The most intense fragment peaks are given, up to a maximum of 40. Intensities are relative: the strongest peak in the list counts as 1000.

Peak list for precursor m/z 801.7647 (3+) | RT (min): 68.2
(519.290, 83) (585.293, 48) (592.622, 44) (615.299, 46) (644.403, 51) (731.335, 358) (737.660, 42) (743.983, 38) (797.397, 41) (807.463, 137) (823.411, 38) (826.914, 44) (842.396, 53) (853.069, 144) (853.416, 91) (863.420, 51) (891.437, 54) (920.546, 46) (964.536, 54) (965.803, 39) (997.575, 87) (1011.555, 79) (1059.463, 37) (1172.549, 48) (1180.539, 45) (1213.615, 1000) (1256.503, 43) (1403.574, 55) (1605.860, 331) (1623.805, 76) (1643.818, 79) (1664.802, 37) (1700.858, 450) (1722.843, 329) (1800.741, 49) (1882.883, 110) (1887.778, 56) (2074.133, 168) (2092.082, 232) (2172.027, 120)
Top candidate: ESIPEATEILDKIPVITHNQR
Probability correct: 60%
Close rivals: anything else [40%]
Neutral mass: 2402.272 Da
Labelled peaks: 2074.133 y18; 964.536 y8

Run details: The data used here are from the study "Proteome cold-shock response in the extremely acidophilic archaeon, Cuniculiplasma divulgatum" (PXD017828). In terms of species, the sample is from Cuniculiplasma divulgatum. The study asks how the acidophilic archaeon Cuniculiplasma divulgatum responds to a short cold shock. Triplicate exponential cultures grown at 37 °C were split; one half was placed at 0 °C for 3 h while the other half stayed at 37 °C, and intracellular proteomes were compared by label-free quantification. Sample details: strain: S5 (JCM 30642T); material: cells; medium: modified DSMZ medium 88. The digest was prepared with trypsin.